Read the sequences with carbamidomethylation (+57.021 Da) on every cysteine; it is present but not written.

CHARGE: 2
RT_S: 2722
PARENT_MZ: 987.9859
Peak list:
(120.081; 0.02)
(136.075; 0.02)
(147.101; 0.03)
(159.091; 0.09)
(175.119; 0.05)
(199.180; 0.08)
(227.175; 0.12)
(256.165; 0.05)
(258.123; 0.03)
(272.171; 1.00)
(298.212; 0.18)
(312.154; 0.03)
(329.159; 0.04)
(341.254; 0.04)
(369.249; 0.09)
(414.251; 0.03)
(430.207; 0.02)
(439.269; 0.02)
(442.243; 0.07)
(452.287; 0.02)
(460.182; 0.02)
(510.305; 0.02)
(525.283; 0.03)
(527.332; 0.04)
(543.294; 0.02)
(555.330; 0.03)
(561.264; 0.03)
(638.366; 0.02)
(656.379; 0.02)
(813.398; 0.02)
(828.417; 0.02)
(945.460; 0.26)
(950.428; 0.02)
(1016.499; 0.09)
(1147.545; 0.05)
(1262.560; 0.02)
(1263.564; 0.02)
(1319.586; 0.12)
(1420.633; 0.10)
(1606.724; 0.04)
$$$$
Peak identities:
* 159.091 = imm W
* 175.119 = y_1
* 199.180 = a_2
* 227.175 = b_2
* 256.165 = LAA internal
* 258.123 = AW internal
* 272.171 = y_2
* 298.212 = b_3
* 329.159 = AAW internal
* 341.254 = a_4
* 369.249 = b_4
* 430.207 = AAWT internal
* 442.243 = LAAW internal
* 460.182 = WTGD internal
* 527.332 = a_5
* 555.330 = b_5
* 561.264 = y_5
* 638.366 = b_6-H2O
* 656.379 = b_6
* 828.417 = b_8
* 945.460 = y_9
* 1016.499 = y_10
* 1147.545 = y_11
* 1262.560 = y_12
* 1263.564 = y_12 M+1
* 1319.586 = y_13
* 1420.633 = y_14
* 1606.724 = y_15
Best match: ILAAWTGDMAPSSLSSDPR
Reliability: 0.99
Molecular formula: C85H135N23O29S
Precursor mass error: +2.8 ppm
Explained intensity: 91%
Cleavages seen: 12 of 18
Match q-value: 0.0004
Specificity: one end was not made by the enzyme
Residues the ladder does not order: P11-L14, S15-D17

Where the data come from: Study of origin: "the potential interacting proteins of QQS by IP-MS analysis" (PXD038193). Source species: Arabidopsis thaliana. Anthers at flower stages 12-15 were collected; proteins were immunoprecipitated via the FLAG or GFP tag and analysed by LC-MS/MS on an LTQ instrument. Sample conditions: material: anthers; time: flower stage 12-15; genotype: QQS overexpression (35S:QQS-GFP); extract: anti-GFP immunoprecipitation. Cleaved with trypsin. Measured on LTQ (HCD).